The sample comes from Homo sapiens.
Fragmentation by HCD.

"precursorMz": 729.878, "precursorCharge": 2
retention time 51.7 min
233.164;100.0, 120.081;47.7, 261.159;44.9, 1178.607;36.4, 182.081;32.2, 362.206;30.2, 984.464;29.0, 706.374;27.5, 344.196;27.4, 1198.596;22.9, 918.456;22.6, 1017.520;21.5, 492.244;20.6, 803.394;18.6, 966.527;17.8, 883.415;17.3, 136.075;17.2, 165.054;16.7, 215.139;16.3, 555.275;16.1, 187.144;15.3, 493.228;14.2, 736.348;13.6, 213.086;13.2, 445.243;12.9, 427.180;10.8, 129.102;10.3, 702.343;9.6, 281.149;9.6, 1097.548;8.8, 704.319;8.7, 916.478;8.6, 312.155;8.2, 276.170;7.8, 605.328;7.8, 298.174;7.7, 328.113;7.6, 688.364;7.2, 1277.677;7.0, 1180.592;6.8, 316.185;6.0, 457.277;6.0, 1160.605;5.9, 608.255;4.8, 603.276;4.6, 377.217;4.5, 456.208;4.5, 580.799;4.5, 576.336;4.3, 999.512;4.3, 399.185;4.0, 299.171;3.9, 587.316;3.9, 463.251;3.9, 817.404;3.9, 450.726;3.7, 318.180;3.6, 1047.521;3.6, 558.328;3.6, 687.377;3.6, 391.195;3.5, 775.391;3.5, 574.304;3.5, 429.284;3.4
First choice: FITLTFKDPDVY
Confidence: firm
Other possibilities: none found
Formula: C71H103N13O20; Theoretical neutral mass: 1457.7442 Da; Matched intensity: 73%; Neutral mass: 1457.741 Da
Annotation:
233.16 a2
120.08 Imm-F
261.16 b2
1178.61 b10
182.08 y1
362.21 b3
984.46 y8
344.20 b3-18
1198.60 y10
492.24 internal-TFKD
966.53 b8
883.42 y7
136.08 Imm-Y
215.14 internal-IT
187.14 internal-IT-28
493.23 y4
736.35 y6
213.09 internal-DP
427.18 internal-DPDV
281.15 y2
1097.55 y9
312.16 internal-PDV
276.17 internal-FK
298.17 internal-TLT-18
328.11 internal-DPD
1277.68 b11
1180.59 y10-18
316.19 internal-TLT
457.28 b4-18
1160.61 b10-18
608.26 y5
377.22 internal-TFK
456.21 internal-KDPD
580.80 b10-18^2
576.34 b5
463.25 internal-TLTF
558.33 b5-18
391.20 internal-FKD